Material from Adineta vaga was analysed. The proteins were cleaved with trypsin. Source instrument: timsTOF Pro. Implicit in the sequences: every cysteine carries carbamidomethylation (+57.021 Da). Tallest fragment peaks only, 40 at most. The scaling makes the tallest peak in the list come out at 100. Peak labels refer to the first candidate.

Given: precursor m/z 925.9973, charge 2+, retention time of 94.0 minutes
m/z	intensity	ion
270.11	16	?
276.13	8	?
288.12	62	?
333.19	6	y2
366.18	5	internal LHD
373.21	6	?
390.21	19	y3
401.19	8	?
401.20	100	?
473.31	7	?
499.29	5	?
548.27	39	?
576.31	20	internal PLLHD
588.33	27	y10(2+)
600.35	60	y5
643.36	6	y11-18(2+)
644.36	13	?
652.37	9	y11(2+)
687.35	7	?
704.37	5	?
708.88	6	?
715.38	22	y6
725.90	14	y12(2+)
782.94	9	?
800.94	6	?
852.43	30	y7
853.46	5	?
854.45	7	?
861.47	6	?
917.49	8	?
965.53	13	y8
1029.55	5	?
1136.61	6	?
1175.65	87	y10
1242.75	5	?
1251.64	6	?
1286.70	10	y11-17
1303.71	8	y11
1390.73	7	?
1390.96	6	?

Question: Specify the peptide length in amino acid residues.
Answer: Residues: 16.

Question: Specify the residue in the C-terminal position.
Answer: Lysine (K)

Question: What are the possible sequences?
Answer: SSILFQPLLHDPLGWK
Certainty: very likely, 90%

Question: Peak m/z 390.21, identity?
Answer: m/z 390.21 is y3: the last 3 residues (GWK), charge 1+.

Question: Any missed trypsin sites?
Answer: Zero missed sites.